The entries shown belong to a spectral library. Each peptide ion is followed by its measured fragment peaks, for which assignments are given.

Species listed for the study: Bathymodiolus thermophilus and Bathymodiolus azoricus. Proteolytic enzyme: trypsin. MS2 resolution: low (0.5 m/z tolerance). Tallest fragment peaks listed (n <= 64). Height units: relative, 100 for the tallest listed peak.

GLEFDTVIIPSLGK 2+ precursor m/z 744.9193
372.4	5	?
430.5	6	?
483.3	8	y5-H2O
501.3	100	y5
502.4	24	y5 iso1
529.9	5	?
540.3	9	?
556.0	9	?
562.9	11	?
573.6	9	?
586.8	8	?
595.2	7	?
597.4	6	y6-NH3
614.3	40	y6
615.5	8	y6 iso1
621.6	10	?
630.6	7	?
636.8	7	?
641.1	7	?
645.6	6	?
663.4	7	b6
679.4	6	?
680.4	7	?
694.7	7	?
697.7	9	?
711.5	5	?
714.3	8	?
717.4	9	?
718.8	7	?
727.5	78	y7
728.5	26	y7 iso1
729.5	15	?
732.7	6	?
736.3	40	parent-H2O++
762.4	26	b7
787.9	7	?
826.6	18	y8
842.0	5	?
857.5	9	b8-H2O
858.6	9	?
875.4	34	b8
886.7	6	?
901.8	11	?
916.4	7	?
927.7	8	y9
928.6	11	?
944.4	6	?
951.2	6	?
970.6	16	b9-H2O
971.6	7	b9-H2O iso1
972.7	8	?
974.0	6	?
975.7	22	?
976.6	10	?
979.0	6	?
988.5	72	b9
989.6	51	b9 iso1
990.6	10	?
1009.8	11	?
1042.7	7	y10
1043.6	9	?
1044.4	8	?
1046.2	11	?
1228.0	6	?
Estimated confidence: firm, 99%

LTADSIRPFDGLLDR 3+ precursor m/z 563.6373
173.1	5	?
187.2	7	a2
201.1	5	?
215.2	5	b2
227.2	3	?
272.2	5	y2-H2O
371.4	6	?
372.4	2	?
379.1	4	?
399.5	2	?
401.4	3	?
451.3	3	?
458.4	2	?
463.2	2	?
464.1	2	?
466.8	3	y8++
472.5	2	?
482.4	6	?
488.4	2	b5
514.6	3	?
520.3	3	?
523.5	2	?
526.3	2	?
537.3	3	?
539.7	2	?
543.5	2	?
545.1	10	y9++
546.2	12	?
547.3	3	?
552.0	4	?
554.7	7	?
555.9	3	?
573.5	2	?
596.4	2	?
601.8	6	?
643.9	4	b12++
644.9	8	y11++
645.8	8	?
656.4	2	?
668.3	5	?
669.4	3	?
688.7	3	?
702.6	22	y12++
703.5	3	?
704.2	2	?
729.4	3	?
738.2	100	y13++
739.1	30	?
755.4	13	?
756.4	15	?
757.5	5	?
779.8	2	?
785.0	2	?
788.7	14	y14++
789.5	6	?
793.6	26	?
794.6	8	?
832.7	2	?
854.5	7	b8
855.6	5	?
925.5	19	?
926.6	16	?
927.7	5	?
932.6	2	y8
Estimated confidence: firm, 99%

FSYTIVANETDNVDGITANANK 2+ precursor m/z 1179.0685
429.4	12	?
446.4	20	y4
447.4	10	?
517.3	17	y5
546.5	11	?
594.3	13	b5-H2O
618.3	100	y6
619.3	33	y6 iso1
711.5	12	b6
788.5	49	y8 or y15++
789.5	18	?
903.5	75	y9
904.6	25	y9 iso1
1002.5	17	y10
1003.6	10	y10 iso1
1025.4	18	?
1090.8	10	?
1116.6	35	y11
1117.7	12	y11 iso1
1152.9	12	?
1161.8	47	?
1231.6	31	y12
1232.7	13	y12 iso1
1241.7	10	b11
1332.7	39	y13
1333.7	41	?
1334.7	17	?
1436.8	10	b13-H2O
1437.7	21	b13-NH3
1438.8	18	b13-NH3 iso1
1454.7	26	b13
1455.7	23	b13 iso1
1456.8	12	?
1461.8	31	y14
1462.7	13	y14 iso1
1558.8	10	y15-NH3
1569.8	20	b14
1570.7	17	b14 iso1
1575.8	61	y15
1576.7	57	y15 iso1
1577.8	10	?
1628.8	16	y16-H2O
1629.9	16	y16-H2O iso1
1630.9	10	?
1646.8	70	y16
1647.9	64	y16 iso1
1649.0	21	?
1704.9	12	?
1706.0	14	?
1721.9	16	b16-H2O
1722.9	40	?
1723.8	22	?
1729.0	10	?
1739.8	63	b16
1740.9	46	b16 iso1
1741.8	25	?
1745.9	38	y17
1747.0	27	y17 iso1
1748.0	12	?
1823.9	12	b17-NH3
1841.1	10	?
1894.9	11	b18-NH3
1912.0	27	b18
1913.0	17	b18 iso1
Estimated confidence: firm, 99%

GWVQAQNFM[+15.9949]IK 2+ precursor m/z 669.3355
244.2	30	b2
343.2	20	b3
344.3	8	?
407.4	16	y3
427.2	9	?
439.5	8	?
497.3	11	?
498.3	15	y8++
530.1	14	?
538.5	14	?
539.5	14	?
542.3	23	b5
547.7	31	y9++
548.4	19	?
554.4	21	y4
555.6	14	?
556.7	11	?
579.7	14	?
583.5	10	?
590.6	11	?
591.7	8	?
604.4	21	?
605.3	14	?
607.3	9	?
619.1	9	?
632.8	8	?
636.2	12	?
639.4	11	?
650.6	12	?
651.6	24	?
652.3	18	b6-H2O
653.4	18	?
655.4	14	?
657.9	15	?
660.0	100	parent-H2O++
661.0	21	?
680.2	12	?
694.4	10	?
717.4	9	?
734.4	10	?
735.7	9	?
736.5	11	?
737.6	14	?
743.6	9	?
767.5	18	b7-NH3
781.4	15	?
796.5	20	y6
797.5	13	y6 iso1
808.3	22	?
809.3	12	?
841.8	9	?
867.5	60	y7
868.5	22	y7 iso1
895.5	8	?
896.4	8	?
928.5	19	?
995.5	28	y8
996.5	14	y8 iso1
999.4	24	?
1026.4	12	?
1065.4	9	?
1078.4	9	b9
1094.7	11	y9
1191.6	11	b10
Estimated confidence: firm, 99%